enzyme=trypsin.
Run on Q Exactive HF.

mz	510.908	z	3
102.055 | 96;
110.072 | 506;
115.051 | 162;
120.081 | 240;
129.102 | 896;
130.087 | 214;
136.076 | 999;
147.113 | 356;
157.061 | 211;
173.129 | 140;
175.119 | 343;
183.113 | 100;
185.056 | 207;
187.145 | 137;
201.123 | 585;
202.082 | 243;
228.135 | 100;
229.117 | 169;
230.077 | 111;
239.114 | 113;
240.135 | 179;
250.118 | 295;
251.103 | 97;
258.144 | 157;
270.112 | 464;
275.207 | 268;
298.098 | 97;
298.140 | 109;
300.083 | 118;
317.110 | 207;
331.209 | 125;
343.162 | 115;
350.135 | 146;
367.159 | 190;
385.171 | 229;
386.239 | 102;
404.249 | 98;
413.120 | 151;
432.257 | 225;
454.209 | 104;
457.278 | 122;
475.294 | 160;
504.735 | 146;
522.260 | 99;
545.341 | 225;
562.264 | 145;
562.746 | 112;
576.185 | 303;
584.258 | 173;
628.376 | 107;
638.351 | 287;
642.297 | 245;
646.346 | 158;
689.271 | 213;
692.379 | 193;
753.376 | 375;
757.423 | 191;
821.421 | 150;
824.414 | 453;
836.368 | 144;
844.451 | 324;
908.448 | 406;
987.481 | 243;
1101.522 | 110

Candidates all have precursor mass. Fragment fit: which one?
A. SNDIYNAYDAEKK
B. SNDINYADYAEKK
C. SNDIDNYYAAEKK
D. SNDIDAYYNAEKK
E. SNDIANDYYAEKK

B, which is SNDINYADYAEKK.

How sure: almost certain, 99%
Fragment assignments:
m/z 102.055: E immonium
m/z 129.102: y1-H2O
m/z 130.087: y1-NH3
m/z 136.076: Y immonium
m/z 147.113: y1
m/z 185.056: b2-NH3
m/z 202.082: b2
m/z 275.207: y2
m/z 300.083: b3-NH3
m/z 317.110: b3
m/z 343.162: internal NDI
m/z 350.135: internal YAD
m/z 386.239: y3-H2O
m/z 404.249: y3
m/z 457.278: y4-H2O
m/z 475.294: y4
m/z 638.351: y5
m/z 753.376: y6
m/z 824.414: y7
m/z 987.481: y8
m/z 1101.522: y9